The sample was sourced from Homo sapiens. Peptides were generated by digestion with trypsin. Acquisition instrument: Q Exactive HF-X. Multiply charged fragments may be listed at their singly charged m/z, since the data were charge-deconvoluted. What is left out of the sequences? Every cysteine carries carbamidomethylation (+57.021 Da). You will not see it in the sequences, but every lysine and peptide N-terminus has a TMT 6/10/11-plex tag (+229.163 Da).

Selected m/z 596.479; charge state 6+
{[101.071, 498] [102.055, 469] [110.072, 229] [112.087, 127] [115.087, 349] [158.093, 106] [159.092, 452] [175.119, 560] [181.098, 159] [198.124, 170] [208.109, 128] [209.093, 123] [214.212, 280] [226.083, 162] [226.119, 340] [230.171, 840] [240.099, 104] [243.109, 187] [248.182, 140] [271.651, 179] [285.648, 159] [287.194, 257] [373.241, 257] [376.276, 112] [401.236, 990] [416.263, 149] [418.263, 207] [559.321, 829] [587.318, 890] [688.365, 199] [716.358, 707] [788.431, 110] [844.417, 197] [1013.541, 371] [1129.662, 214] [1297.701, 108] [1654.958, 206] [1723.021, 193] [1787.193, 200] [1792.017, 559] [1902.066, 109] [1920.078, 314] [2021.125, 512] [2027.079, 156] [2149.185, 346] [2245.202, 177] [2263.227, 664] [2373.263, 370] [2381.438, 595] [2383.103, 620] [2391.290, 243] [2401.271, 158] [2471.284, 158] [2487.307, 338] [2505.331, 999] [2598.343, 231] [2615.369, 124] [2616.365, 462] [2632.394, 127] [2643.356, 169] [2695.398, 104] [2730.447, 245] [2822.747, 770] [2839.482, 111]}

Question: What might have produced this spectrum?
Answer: GNWEQPQNQNQTQHKQRPQATAEQIR
Chance of being right: 99%

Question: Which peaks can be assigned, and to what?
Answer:
101.071,Q immonium
102.055,E immonium
110.072,H immonium
112.087,R-NH3 immonium
158.093,y1-NH3
159.092,W immonium
175.119,y1
198.124,internal-QP-CO
226.119,internal-QP
230.171,intact tag
243.109,internal-QN
287.194,b1
373.241,a2
401.236,b2
416.263,y3
559.321,a3
587.318,b3
688.365,a4
716.358,b4
788.431,y7
844.417,b5
1013.541,y9
1297.701,y11
1654.958,y12
1792.017,y13
1902.066,y14-H2O
1920.078,y14
2021.125,y15
2149.185,y16
2245.202,y17-H2O
2263.227,y17
2373.263,y18-H2O
2391.290,y18
2487.307,y19-H2O
2505.331,y19
2615.369,y20-H2O
2616.365,y20-NH3
2730.447,y21

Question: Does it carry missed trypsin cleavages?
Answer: 1, namely after K15.

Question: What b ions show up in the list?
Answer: b1, b2, b3, b4 and b5.

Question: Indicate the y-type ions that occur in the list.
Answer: y1, y3, y7, y9, y11, y12, y13, y14, y15, y16, y17, y18, y19 and y21.